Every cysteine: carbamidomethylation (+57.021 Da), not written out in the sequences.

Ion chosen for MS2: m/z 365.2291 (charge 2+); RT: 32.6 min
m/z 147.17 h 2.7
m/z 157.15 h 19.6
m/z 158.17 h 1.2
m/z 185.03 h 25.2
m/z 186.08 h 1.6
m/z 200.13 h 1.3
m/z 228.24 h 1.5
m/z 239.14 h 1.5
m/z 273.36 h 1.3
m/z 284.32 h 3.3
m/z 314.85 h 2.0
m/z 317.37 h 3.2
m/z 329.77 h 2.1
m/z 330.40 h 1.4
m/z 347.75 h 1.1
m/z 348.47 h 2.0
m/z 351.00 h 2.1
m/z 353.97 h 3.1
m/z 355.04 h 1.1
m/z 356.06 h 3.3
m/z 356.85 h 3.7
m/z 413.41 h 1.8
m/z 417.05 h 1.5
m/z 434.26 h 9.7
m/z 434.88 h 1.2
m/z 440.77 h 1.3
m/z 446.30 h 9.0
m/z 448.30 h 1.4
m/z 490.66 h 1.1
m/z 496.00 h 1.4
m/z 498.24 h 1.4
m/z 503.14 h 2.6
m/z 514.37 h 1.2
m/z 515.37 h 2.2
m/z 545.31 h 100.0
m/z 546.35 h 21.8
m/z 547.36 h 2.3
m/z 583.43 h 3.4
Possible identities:
  ALVEGIK: 0.95
Elemental formula: C33H60N8O10; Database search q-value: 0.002; Stretches of unproven order: G5-I6
Annotated peaks:
m/z 147.17 h 2.7 label y1
m/z 157.15 h 19.6 label a2
m/z 158.17 h 1.2 label ?
m/z 185.03 h 25.2 label b2
m/z 186.08 h 1.6 label ?
m/z 200.13 h 1.3 label ?
m/z 228.24 h 1.5 label ?
m/z 239.14 h 1.5 label ?
m/z 273.36 h 1.3 label ?
m/z 284.32 h 3.3 label b3
m/z 314.85 h 2.0 label ?
m/z 317.37 h 3.2 label y3
m/z 329.77 h 2.1 label y6(2+)
m/z 330.40 h 1.4 label ?
m/z 347.75 h 1.1 label ?
m/z 348.47 h 2.0 label ?
m/z 351.00 h 2.1 label ?
m/z 353.97 h 3.1 label ?
m/z 355.04 h 1.1 label ?
m/z 356.06 h 3.3 label ?
m/z 356.85 h 3.7 label ?
m/z 413.41 h 1.8 label ?
m/z 417.05 h 1.5 label ?
m/z 434.26 h 9.7 label ?
m/z 434.88 h 1.2 label ?
m/z 440.77 h 1.3 label ?
m/z 446.30 h 9.0 label y4
m/z 448.30 h 1.4 label ?
m/z 490.66 h 1.1 label ?
m/z 496.00 h 1.4 label ?
m/z 498.24 h 1.4 label ?
m/z 503.14 h 2.6 label ?
m/z 514.37 h 1.2 label ?
m/z 515.37 h 2.2 label ?
m/z 545.31 h 100.0 label y5
m/z 546.35 h 21.8 label y5 M+1
m/z 547.36 h 2.3 label ?
m/z 583.43 h 3.4 label b6

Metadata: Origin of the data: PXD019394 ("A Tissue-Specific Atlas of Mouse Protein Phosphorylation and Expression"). The sample was taken from Mus musculus. Recorded for this sample: run type: fraction series; material: brain; extract: whole proteome, in-gel tryptic digest; fraction: 4. Proteins were subjected to digestion with trypsin. Peptides were fragmented with CID and the spectra were recorded on LTQ Orbitrap. Fragment tolerance: 0.5 m/z.